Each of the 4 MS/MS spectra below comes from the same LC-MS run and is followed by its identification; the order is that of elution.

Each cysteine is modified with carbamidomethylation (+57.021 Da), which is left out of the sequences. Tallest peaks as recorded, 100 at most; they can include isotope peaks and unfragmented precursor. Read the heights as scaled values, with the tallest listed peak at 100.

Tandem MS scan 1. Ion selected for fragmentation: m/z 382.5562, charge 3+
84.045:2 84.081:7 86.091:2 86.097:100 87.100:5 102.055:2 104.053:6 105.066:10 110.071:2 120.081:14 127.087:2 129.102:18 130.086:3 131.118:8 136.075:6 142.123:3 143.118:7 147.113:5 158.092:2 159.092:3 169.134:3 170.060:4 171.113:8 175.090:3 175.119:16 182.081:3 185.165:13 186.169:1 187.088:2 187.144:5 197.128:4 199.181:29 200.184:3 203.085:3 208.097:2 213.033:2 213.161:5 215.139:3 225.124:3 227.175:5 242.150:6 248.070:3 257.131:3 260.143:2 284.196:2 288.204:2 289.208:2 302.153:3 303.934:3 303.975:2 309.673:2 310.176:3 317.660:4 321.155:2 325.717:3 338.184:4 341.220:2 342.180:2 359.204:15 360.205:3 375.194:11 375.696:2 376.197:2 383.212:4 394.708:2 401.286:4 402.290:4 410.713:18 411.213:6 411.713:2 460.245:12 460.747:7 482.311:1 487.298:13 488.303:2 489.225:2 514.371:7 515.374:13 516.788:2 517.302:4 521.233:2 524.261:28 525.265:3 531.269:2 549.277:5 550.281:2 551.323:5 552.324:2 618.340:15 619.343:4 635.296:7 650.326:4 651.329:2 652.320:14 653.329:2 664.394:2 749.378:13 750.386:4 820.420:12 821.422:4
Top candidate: LIVAMMKPSR
Conf.: 0.99
PTMs: none
Elemental formula: C50H92N14O12S2
Matched intensity: 58%
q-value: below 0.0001
Residues the ladder does not order: P8-S9
Ions assigned: imm K-NH3 (84.08), imm L/I (86.10), imm L/I M+1 (87.10), imm M (104.05), VA-CO internal (143.12), y1-NH3 (158.09), VA internal (171.11), AM-CO internal (175.09), y1 (175.12), IV-CO internal (185.17), IV-CO internal M+1 (186.17), a2 (199.18), a2 M+1 (200.18), AM internal (203.09), IV internal (213.16), b2 (227.18), MK internal (260.14), IVA internal (284.20), VAM internal (302.15), y5²⁺ (309.67), y3-NH3 (342.18), y3 (359.20), y3 M+1 (360.21), y6²⁺ (375.19), y6²⁺ M+1 (375.70), y6²⁺ M+2 (376.20), y7²⁺ (410.71), y7²⁺ M+1 (411.21), y7²⁺ M+2 (411.71), y8²⁺ (460.25), y8²⁺ M+1 (460.75), y4 (487.30), y4 M+1 (488.30), y9²⁺ (516.79), y5 (618.34), y5 M+1 (619.34), y6 (749.38), y6 M+1 (750.39), y7 (820.42), y7 M+1 (821.42)

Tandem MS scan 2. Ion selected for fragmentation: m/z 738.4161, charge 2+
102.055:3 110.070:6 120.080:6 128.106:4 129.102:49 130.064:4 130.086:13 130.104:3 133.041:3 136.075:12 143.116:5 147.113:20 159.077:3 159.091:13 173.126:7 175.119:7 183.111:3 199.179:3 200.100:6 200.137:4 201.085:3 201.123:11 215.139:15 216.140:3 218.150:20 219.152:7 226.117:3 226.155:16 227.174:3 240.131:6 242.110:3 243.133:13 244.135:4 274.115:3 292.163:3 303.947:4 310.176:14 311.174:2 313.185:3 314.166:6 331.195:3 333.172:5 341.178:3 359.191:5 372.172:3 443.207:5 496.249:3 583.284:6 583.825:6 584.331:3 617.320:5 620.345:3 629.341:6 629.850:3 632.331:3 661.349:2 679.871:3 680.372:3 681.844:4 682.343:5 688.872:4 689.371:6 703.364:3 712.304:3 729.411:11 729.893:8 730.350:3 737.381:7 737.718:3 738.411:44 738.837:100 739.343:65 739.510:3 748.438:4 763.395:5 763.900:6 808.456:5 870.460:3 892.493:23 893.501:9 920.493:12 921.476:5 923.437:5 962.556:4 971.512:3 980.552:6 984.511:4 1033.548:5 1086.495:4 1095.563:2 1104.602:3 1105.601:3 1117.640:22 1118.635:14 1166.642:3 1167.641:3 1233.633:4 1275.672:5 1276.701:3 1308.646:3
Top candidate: VTGTPKPIVSWYK
Conf.: 0.99
PTMs: none
Elemental formula: C71H110N16O18
Matched intensity: 43%
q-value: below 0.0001
Residues the ladder does not order: G3-T4, P5-K6, P7-I8
Ions assigned: y1-H2O (129.10), y1-NH3 (130.09), y1-H2O M+1 (130.10), imm Y (136.08), y1 (147.11), imm W (159.09), a2 (173.13), b2-H2O (183.11), b2 (201.12), b3-H2O (240.13), y2-H2O (292.16), y2 (310.18), a4 (331.20), b4-H2O (341.18), b4 (359.19), y3 (496.25), y4 (583.28), b11²⁺ (583.83), b11²⁺ M+1 (584.33), y11-H2O²⁺ (629.34), y12-H2O²⁺ (679.87), y12-NH3²⁺ (680.37), y5 (682.34), y12²⁺ (688.87), y12²⁺ M+1 (689.37), precursor-H2O²⁺ (729.41), precursor-NH3²⁺ (729.89), precursor²⁺ (738.41), y7 (892.49), y7 M+1 (893.50), b10-H2O (962.56), y9 (1117.64), y9 M+1 (1118.64), b11 (1166.64), b11 M+1 (1167.64)

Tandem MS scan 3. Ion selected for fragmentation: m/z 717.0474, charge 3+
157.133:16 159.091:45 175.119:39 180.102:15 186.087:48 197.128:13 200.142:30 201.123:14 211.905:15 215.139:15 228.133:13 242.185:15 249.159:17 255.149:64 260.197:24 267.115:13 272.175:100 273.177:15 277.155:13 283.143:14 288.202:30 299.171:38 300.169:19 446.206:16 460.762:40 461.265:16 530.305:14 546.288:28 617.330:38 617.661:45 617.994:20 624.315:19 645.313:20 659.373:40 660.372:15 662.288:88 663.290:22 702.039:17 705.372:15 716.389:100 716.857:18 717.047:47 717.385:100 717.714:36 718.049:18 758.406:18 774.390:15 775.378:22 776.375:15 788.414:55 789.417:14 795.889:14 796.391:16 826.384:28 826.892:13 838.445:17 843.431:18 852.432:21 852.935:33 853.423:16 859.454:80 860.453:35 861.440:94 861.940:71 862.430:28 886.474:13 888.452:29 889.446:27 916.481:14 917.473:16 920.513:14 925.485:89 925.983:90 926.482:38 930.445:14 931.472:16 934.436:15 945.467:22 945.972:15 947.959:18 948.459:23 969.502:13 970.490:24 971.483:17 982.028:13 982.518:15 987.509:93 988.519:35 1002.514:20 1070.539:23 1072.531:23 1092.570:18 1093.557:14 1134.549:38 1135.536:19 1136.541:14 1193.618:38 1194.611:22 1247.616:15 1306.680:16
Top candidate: WLKGTQEITGDDRFELIK
Conf.: 0.99
PTMs: none
Elemental formula: C97H153N25O30
Matched intensity: 37%
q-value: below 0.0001
Residues the ladder does not order: G4-E7, G10-D11, D12-L16, I17-K18
Ions assigned: imm W (159.09), y2-H2O (242.19), y2 (260.20), a2 (272.18), a2 M+1 (273.18), b2 (300.17), y7²⁺ (460.76), y7²⁺ M+1 (461.27), precursor³⁺ (717.05), precursor³⁺ M+1 (717.39), precursor³⁺ M+2 (717.71), precursor³⁺ M+3 (718.05), b7 (843.43), y15-H2O²⁺ (852.43), y15-NH3²⁺ (852.94), y15²⁺ (861.44), y15²⁺ M+1 (861.94), y16-H2O²⁺ (916.48), y7 (920.51), y16²⁺ (925.49), y16²⁺ M+1 (925.98), y16²⁺ M+2 (926.48), b16²⁺ (945.47), b16²⁺ M+1 (945.97), y17²⁺ (982.03), y9 (1092.57), y10 (1193.62), y11 (1306.68)
Probably mixed in: LDESQAELEAAQK/2 at m/z 716.35, with y5 (546.29), y6 (659.37), y7 (788.41), y8 (859.45), y9 (987.51)

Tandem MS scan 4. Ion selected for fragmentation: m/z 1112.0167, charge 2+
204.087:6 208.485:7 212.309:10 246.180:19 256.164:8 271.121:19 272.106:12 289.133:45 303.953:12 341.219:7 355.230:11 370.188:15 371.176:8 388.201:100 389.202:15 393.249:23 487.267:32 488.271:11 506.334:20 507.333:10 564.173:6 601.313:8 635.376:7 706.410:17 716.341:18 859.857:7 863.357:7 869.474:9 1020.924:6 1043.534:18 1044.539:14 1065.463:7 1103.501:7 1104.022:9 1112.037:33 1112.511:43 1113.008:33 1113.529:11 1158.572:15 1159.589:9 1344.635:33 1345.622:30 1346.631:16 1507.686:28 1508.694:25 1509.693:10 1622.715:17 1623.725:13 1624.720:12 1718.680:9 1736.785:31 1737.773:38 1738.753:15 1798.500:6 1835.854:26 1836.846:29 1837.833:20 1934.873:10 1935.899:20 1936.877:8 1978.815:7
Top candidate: CKVVNDYGEDSSYAELFVK
Conf.: 0.99
PTMs: only the fixed ones
Elemental formula: C98H147N23O34S
Matched intensity: 67%
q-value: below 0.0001
Residues the ladder does not order: C1-K2, G8-E9, V18-K19
Ions assigned: y2 (246.18), b2-H2O (271.12), b2-NH3 (272.11), b2 (289.13), b3-H2O (370.19), b3-NH3 (371.18), b3 (388.20), b3 M+1 (389.20), y3 (393.25), b4 (487.27), b4 M+1 (488.27), y4 (506.33), y4 M+1 (507.33), b5 (601.31), y5 (635.38), y6 (706.41), b6 (716.34), y7 (869.47), y9 (1043.53), y9 M+1 (1044.54), b9 (1065.46), precursor-NH3²⁺ (1103.50), y10 (1158.57), y12 (1344.64), y13 (1507.69), y13 M+1 (1508.69), y13 M+2 (1509.69), y14 (1622.72), y14 M+1 (1623.73), y14 M+2 (1624.72), y15 (1736.79), y15 M+1 (1737.77), y16 (1835.85), y16 M+1 (1836.85), y17 (1934.87)

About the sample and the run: Source organism: Mus musculus. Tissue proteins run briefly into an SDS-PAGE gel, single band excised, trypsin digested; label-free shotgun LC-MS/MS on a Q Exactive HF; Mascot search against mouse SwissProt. For digestion, trypsin was used. Fragmentation by HCD; spectra measured on Q Exactive HF.